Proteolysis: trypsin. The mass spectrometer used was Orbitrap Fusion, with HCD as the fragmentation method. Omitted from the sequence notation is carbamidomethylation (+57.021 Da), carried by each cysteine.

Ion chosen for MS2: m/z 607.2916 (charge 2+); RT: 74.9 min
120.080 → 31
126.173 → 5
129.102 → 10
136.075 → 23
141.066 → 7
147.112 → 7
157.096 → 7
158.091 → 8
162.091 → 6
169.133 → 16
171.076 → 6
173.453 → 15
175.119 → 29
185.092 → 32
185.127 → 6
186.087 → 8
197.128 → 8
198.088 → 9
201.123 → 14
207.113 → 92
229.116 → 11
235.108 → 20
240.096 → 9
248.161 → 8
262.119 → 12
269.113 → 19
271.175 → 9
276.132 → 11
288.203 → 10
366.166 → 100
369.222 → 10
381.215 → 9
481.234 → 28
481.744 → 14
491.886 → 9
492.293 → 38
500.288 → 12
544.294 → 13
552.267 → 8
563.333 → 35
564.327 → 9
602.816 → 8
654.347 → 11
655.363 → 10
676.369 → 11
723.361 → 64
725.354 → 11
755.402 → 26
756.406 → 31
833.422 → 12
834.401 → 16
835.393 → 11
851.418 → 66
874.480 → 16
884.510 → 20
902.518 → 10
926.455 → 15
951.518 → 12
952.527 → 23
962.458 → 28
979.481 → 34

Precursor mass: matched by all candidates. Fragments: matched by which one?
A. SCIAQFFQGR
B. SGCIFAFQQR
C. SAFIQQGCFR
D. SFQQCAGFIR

Which one? D, SFQQCAGFIR.

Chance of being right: 99%
Annotated peaks: imm F 120.080 | y1-NH3 158.091 | y1 175.119 | a2 207.113 | b2 235.108 | y2-NH3 271.175 | internal FQ 276.132 | y2 288.203 | y4 492.293 | y5 563.333 | y6 723.361 | y7-NH3 834.401 | y7 851.418 | y8-NH3 962.458 | y8 979.481